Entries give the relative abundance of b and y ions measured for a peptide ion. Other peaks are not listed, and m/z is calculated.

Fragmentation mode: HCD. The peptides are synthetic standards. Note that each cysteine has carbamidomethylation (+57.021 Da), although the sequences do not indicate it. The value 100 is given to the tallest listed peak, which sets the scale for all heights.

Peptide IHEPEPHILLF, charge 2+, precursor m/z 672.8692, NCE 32
166.086	15	y1
251.150	71	b2
279.170	9	y2
380.193	58	b3
420.704	100	b7++
477.246	50	b4
533.788	32	b9++
590.330	6	b10++
606.288	9	b5
616.327	7	y10++
703.341	13	b6
739.450	15	y6
840.400	21	b7
953.484	5	b8
965.545	18	y8
1066.568	4	b9
1094.588	7	y9

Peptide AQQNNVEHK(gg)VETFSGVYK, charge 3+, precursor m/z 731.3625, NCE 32
147.113	64	y1
200.103	98	b2
310.176	100	y2
328.162	24	b3
409.245	12	y3
466.266	17	y4
553.298	41	y5
696.337	72	b11++
700.366	27	y6
704.865	40	y11++
801.414	54	y7
818.920	17	y13++
875.942	28	y14++
892.422	15	b15++
930.457	66	y8
932.963	50	y15++
996.992	44	y16++
1029.525	63	y9
1271.663	24	y10
1391.666	18	b11
1408.722	15	y11

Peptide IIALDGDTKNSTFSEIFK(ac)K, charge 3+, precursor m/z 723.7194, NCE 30
147.113	7	y1
227.175	52	b2
298.213	29	b3
317.218	21	y2
411.297	2	b4
464.287	23	y3
526.324	2	b5
577.371	10	y4
685.869	3	y11++
706.413	7	y5
736.393	13	y12++
793.445	17	y6
793.907	2	y13++
822.417	21	y14++
879.931	30	y15++
936.473	20	y16++
940.514	13	y7
971.991	100	y17++
1028.533	11	y18++
1041.562	7	y8
1128.594	9	y9
1242.636	12	y10
1370.731	3	y11
1471.779	2	y12
1643.828	2	y14

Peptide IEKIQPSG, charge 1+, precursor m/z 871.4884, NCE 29
163.071	13	y2
243.134	6	b2
260.124	22	y3
371.229	23	b3
388.183	22	y4
484.313	44	b4
501.267	3	y5
612.372	100	b5
629.362	13	y6
709.424	5	b6
758.404	3	y7
796.456	6	b7

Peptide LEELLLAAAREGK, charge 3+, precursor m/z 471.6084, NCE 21
204.134	2	y2
243.134	29	b2
351.698	3	y7++
372.177	5	b3
408.240	5	y8++
464.782	10	y9++
485.261	2	b4
521.324	14	y10++
560.315	2	y5
585.846	100	y11++
598.345	2	b5
631.352	4	y6
650.367	43	y12++
702.389	6	y7
815.473	3	y8

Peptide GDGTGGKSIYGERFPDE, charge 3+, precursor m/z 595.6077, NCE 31
148.060	52	y1
173.056	42	b2
230.077	13	b3
263.087	8	y2
331.125	8	b4
360.140	36	y3
388.146	1	b5
425.190	4	y7++
506.722	16	y8++
507.209	15	y4
563.264	3	y9++
573.263	5	b7
639.807	11	b13++
660.295	16	b8
663.310	19	y5
670.828	4	y11++
699.338	16	y12++
713.341	10	b14++
727.849	47	y13++
761.868	1	b15++
773.379	25	b9
778.373	13	y14++
792.352	17	y6
806.884	42	y15++
819.381	15	b16++
849.374	100	y7
936.442	2	b10
1012.437	47	y8
1125.521	7	y9
1212.553	15	y10

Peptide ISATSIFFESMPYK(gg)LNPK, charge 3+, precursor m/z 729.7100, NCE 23
147.113	3	y1
201.123	37	b2
244.166	10	y2
272.160	4	b3
358.208	8	y3
373.208	8	b4
460.240	4	b5
471.293	5	y4
487.277	27	y7++
552.797	6	y8++
573.324	5	b6
596.313	3	y9++
660.834	5	y10++
713.430	3	y5
720.393	4	b7
734.369	9	y11++
807.903	27	y12++
864.445	14	y13++
876.494	2	y6
907.961	34	y14++
958.485	32	y15++
972.482	10	b16++
973.547	100	y7
994.003	72	y16++
1037.519	66	y17++
1083.536	4	b10
1104.587	7	y8
1191.619	7	y9
1320.662	4	y10
1467.730	4	y11
1614.798	3	y12

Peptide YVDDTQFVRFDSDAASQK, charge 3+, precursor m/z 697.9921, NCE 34
147.113	31	y1
263.139	31	b2
275.171	16	y2
362.203	44	y3
378.166	6	b3
433.241	12	y4
504.278	28	y5
562.770	6	y10++
612.304	6	y11++
619.305	3	y6
685.839	12	y12++
706.337	16	y7
749.868	9	y13++
800.392	28	y14++
857.905	22	y15++
915.419	100	y16++
964.953	22	y17++
968.432	3	y9
1223.601	6	y11
1370.670	3	y12

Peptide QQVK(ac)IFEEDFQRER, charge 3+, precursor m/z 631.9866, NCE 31
175.119	11	y1
257.124	6	b2
304.162	2	y2
356.193	9	b3
368.198	25	y5++
425.712	8	y6++
490.233	12	y7++
554.755	12	y8++
628.289	94	y9++
684.831	100	y10++
735.390	5	y5
769.884	87	y11++
819.418	68	y12++
860.420	2	b13++
883.447	4	y13++
979.459	6	y7

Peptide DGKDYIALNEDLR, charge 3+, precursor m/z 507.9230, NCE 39
173.056	1	b2
175.119	21	y1
288.203	100	y2
301.151	8	b3
403.230	14	y3
416.178	20	b4
532.273	14	y4
579.241	32	b5
646.315	53	y5
674.325	2	b12++
692.325	14	b6
759.400	17	y6
763.362	12	b7
830.437	11	y7

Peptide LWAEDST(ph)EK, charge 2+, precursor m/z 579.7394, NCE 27
147.113	3	y1
276.155	2	y2
300.171	42	b2
371.208	6	b3
500.250	1	b4
523.197	9	y8++
544.201	3	y4
659.228	6	y5
788.271	12	y6
859.308	100	y7
1045.387	14	y8

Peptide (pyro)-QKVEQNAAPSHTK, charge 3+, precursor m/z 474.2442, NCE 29
147.113	1	y1
240.134	6	b2
248.160	4	y2
285.156	44	y5++
298.656	3	b5++
320.674	8	y6++
339.203	7	b3
355.677	33	b6++
385.219	8	y3
391.196	47	b7++
426.714	1	b8++
468.245	7	b4
472.251	7	y4
569.304	100	y5
596.304	5	b5
640.341	18	y6
710.347	24	b6
781.384	13	b7
825.421	1	y8
852.421	1	b8

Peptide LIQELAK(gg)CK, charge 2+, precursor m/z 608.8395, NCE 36
147.113	13	y1
227.175	30	b2
307.143	77	y2
355.234	20	b3
367.205	3	y5++
484.277	11	b4
495.755	2	y7++
549.281	87	y3
620.318	100	y4
733.403	74	y5
862.445	69	y6
990.504	48	y7

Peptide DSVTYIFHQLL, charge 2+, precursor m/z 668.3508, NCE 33
132.102	46	y1
203.066	100	b2
245.186	23	y2
302.135	38	b3
373.245	21	y3
403.182	65	b4
510.303	90	y4
566.246	10	b5
657.372	63	y5
770.456	42	y6
933.519	44	y7
963.457	6	b8
1034.567	58	y8
1091.516	19	b9
1133.635	6	y9
1204.600	2	b10